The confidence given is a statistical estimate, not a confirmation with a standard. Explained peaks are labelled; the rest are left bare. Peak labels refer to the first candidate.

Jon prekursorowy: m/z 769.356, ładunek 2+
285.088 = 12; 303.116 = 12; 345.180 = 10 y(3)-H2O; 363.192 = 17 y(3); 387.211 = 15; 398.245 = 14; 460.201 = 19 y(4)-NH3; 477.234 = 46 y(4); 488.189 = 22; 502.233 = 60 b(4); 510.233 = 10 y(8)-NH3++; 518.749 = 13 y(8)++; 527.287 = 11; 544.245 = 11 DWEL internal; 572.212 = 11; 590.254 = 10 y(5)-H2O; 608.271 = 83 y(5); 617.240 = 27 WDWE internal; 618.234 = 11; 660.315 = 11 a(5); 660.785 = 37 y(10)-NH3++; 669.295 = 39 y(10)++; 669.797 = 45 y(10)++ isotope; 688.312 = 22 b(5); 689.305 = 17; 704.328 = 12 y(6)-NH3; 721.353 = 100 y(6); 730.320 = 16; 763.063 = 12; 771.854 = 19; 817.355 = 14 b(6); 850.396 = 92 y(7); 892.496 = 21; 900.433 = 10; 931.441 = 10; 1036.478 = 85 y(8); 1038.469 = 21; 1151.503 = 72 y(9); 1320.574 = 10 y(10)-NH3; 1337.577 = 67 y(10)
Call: TVWDWELMNESK
Confidence in the match: 99%
Elemental formula: C69H100N16O22S
Theoretical neutral mass: 1536.6919 Da
Explained intensity: 80%
Cleavages seen: 8 of 11
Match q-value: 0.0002
Measured neutral mass: 1536.697 Da

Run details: Organism: Adineta vaga. Experimental condition: material: whole animal soluble protein extract. The proteins had been digested by trypsin. Acquisition was done on timsTOF Pro.